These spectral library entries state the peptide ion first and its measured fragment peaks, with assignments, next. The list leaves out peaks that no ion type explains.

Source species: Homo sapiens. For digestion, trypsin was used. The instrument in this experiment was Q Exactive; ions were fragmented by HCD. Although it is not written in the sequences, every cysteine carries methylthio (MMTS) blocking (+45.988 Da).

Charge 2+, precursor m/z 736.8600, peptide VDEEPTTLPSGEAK
102.0553 7 immonium E
129.1020 19 y1-H2O
147.1123 7 y1
187.1071 19 a2
215.1025 49 b2
241.0806 7 int. EE-H2O
245.0771 21 int. DE
259.0927 11 int. EE
344.1444 24 b3
371.1560 7 int. PSGE
374.1193 20 int. DEE
413.2409 6 int. PTTL
588.2963 100 y6
701.3826 25 y7
802.4266 22 y8
903.4820 7 y9
982.5151 8 y10-H2O
1000.5300 100 y10
Estimated confidence: confident

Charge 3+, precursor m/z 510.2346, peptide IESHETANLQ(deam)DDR
110.0718 57 immonium H
175.1185 87 y1
215.1380 27 a2
225.0975 28 int. SH
243.1342 8 b2
267.1078 9 int. HE
290.1452 100 y2
336.1301 22 int. ESH-H2O
354.1389 10 int. ESH
405.1715 53 y3
516.2056 20 y4-H2O
517.1950 7 y4-NH3
534.2164 55 y4
596.2698 10 b5
600.2656 10 y10 2+
647.2962 21 y5
744.3171 11 y6-NH3
750.3338 9 b7-H2O
761.3373 12 y6
854.3982 9 a8
882.3954 33 b8
1045.4447 8 y9-NH3
1062.4637 12 y9
Estimated confidence: confident